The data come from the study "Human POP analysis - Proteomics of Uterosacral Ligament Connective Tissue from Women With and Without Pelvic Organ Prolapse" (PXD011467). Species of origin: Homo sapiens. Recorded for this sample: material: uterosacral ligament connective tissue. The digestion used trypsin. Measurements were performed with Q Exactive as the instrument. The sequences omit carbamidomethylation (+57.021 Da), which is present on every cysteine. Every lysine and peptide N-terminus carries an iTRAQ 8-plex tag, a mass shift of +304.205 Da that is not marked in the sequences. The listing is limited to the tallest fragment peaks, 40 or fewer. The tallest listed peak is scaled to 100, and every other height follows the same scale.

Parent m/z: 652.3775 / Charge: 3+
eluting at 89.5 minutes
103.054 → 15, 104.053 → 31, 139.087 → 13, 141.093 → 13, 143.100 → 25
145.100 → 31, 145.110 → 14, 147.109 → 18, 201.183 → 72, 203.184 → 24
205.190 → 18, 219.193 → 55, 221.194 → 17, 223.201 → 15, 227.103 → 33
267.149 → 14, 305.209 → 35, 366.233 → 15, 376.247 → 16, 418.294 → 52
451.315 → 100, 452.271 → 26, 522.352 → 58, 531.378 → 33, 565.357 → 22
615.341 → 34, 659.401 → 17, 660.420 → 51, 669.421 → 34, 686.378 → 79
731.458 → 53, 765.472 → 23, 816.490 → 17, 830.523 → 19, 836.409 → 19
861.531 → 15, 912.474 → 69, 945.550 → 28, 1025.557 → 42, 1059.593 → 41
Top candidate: LIEAVDNMLSNK (90%)
Mods: only the fixed ones
Calculated mass: 1954.1019 Da
Share of listed intensity explained: 37%
Backbone bonds with an ion: 10 of 11
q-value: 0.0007
Organism: Homo sapiens
Precursor neutral mass: 1954.111 Da
Explained peaks:
451.315,y1
565.357,y2
765.472,y4
418.294,b1
531.378,b2
660.420,b3
731.458,b4
830.523,b5
945.550,b6
1059.593,b7
104.053,immonium M
305.209,whole tag